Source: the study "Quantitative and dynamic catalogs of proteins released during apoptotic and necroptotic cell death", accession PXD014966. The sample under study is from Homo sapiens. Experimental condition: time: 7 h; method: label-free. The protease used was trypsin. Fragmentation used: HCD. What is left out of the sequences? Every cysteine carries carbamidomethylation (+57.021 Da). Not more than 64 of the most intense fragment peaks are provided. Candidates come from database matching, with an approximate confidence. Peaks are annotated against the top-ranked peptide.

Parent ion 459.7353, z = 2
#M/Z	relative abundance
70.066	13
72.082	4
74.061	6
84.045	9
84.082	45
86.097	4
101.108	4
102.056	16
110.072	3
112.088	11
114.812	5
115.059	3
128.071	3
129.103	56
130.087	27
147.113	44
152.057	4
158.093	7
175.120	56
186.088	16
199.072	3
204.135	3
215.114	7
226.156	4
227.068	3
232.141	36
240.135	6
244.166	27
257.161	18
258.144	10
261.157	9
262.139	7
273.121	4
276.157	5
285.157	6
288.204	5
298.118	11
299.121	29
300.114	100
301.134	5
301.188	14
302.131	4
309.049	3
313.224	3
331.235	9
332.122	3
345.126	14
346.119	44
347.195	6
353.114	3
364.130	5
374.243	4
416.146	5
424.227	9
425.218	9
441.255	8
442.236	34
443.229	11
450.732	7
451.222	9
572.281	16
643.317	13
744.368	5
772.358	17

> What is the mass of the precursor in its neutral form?
With 1.00728 as the proton mass, (m/z − 1.00728) × 2 = 917.456 Da.

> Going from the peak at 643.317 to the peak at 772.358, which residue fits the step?
Between the peaks lies a gap of 129.041, matching glutamate (E), for which the residue mass is 129.043.

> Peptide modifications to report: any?
No, none.

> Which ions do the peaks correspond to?
147.113,y1 +K
276.157,y2 +E
347.195,y3 +A
572.281,b5
643.317,b6 +A
772.358,b7 +E
129.103,y1-H2O
130.087,y1-NH3
258.144,y2-H2O
744.368,a7
450.732,precursor-H2O++
451.222,precursor-NH3++
84.045,imm(E-H2O)
84.082,imm(K-NH3)
101.108,imm(K)
102.056,imm(E)
112.088,imm(R-NH3)

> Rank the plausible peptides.
RAQSEAEK
Match probability: 99%

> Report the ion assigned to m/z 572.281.
The annotation at m/z 572.281 is b5, which stands for the first 5 residues (RAQSE), charge 1+.

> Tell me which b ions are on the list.
b5, b6 and b7.

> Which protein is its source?
Moesin (MSN, P26038), residues 381 to 388.

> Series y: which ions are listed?
y1, y2 and y3.